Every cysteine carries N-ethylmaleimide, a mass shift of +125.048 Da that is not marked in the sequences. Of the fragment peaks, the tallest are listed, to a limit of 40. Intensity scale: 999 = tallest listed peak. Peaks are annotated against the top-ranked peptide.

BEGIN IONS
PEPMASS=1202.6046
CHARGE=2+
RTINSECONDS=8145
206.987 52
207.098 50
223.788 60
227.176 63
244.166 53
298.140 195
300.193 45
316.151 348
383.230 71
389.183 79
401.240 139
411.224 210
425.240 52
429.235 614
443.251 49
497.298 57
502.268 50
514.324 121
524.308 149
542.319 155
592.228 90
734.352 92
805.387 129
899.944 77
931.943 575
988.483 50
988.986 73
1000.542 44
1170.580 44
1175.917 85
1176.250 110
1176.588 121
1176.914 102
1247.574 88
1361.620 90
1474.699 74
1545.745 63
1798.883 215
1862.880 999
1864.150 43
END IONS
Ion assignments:
244.166: y2
734.352: y6
805.387: y7
1247.574: y10
1361.620: y11
1474.699: y12
1545.745: y13
1862.880: y16
931.943: y16^2
988.483: y17^2
316.151: b3
429.235: b4
542.319: b5
1798.883: y16-CH4SO
899.944: y16-CH4SO^2
298.140: b3-H2O
411.224: b4-H2O
524.308: b5-H2O
401.240: a4
514.324: a5
227.176: int. LI
300.193: int. SVL
389.183: int. PGYA
502.268: int. PGYAL
988.986: y17^2 isotope
Top hit: ESVLIPGYALNCTIASQQM(+15.99)PK
Reliability: 0.99
Could also be: -
Chemical formula: C105H170N26O34S2
Calculated monoisotopic mass: 2403.1814 Da
Protein match: T-complex protein 1 subunit alpha (CCT1, P12613)
Protein positions: 210-230
Taxon: Drosophila melanogaster
Order not shown by the fragments: E1-V3, P6-Y8, C12-I14, S16-M19, P20-K21

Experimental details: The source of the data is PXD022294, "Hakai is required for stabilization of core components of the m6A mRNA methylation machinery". The sample material stems from Drosophila melanogaster. Digested with trypsin. Peptides were fragmented with HCD and the spectra were recorded on Q Exactive Plus.